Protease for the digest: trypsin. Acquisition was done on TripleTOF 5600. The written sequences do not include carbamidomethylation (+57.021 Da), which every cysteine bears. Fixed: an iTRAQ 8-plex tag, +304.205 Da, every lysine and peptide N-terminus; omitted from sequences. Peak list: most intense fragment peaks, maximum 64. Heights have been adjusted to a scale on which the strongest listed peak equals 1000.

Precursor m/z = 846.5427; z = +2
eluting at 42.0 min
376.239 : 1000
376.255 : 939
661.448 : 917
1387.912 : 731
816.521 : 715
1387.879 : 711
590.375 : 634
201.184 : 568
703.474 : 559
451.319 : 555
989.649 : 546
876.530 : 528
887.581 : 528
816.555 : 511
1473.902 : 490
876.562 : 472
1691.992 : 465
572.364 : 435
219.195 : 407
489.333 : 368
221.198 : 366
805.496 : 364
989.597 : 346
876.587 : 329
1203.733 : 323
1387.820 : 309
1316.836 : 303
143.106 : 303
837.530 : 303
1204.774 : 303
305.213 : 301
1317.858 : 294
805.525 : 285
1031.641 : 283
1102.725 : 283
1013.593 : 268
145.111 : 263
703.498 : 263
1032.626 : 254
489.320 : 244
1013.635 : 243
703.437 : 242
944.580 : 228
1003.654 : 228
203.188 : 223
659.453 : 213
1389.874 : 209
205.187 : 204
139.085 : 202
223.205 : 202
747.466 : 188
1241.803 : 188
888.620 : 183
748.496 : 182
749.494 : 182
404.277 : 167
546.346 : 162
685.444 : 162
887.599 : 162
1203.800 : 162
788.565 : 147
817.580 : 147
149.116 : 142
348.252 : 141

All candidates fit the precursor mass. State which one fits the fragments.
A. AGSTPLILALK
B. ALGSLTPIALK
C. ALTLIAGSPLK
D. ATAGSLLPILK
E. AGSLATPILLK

ALTLIAGSPLK (C). How many b and y ions match? 4 for A, 6 for B, 15 for C, 3 for D and 3 for E.

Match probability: 99%
Labelled peaks: y1 451.319, y3 661.448, y4 748.496, y5 805.496, y6 876.530, y7 989.649, y8 1102.725, y10 1316.836, b1 376.255, b2 489.333, b3 590.375, b4 703.474, b5 816.555, b6 887.581, b8 1031.641, b3-H2O 572.364, b4-H2O 685.444, b8-H2O 1013.635, a1 348.252, p-H2O^2+ 837.530, intact tag 305.213